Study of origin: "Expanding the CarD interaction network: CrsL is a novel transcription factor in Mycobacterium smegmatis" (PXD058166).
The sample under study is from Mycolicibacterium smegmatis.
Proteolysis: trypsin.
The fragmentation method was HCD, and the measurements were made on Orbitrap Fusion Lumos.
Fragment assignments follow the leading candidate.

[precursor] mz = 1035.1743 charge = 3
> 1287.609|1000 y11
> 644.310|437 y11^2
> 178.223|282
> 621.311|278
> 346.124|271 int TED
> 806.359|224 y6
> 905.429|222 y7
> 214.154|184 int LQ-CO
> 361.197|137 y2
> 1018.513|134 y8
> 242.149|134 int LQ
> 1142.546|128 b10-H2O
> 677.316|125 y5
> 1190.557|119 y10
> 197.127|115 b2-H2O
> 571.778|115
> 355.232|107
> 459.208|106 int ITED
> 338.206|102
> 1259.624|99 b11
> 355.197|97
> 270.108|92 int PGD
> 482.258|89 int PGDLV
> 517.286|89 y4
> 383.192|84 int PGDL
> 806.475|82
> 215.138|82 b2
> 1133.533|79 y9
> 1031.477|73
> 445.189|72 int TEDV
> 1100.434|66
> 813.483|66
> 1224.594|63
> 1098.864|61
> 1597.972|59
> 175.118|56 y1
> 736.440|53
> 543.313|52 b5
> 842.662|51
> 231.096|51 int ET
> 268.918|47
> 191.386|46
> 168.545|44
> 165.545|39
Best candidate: LTSLQQC[+57.0215]VETVITEDVPGDLVEC[+57.0215]GVWR
Match confidence: 0.99
Also possible: n/a
Elemental formula: C133H215N35O46S2 | Monoisotopic mass: 3102.5002 Da | Precursor error: +0.3 ppm | Explained intensity: 71% | Neutral mass: 3102.501 Da | Residues whose order the peaks leave open: L1-T2, S3-Q5, Q6-V11, I12-V16, G24-V25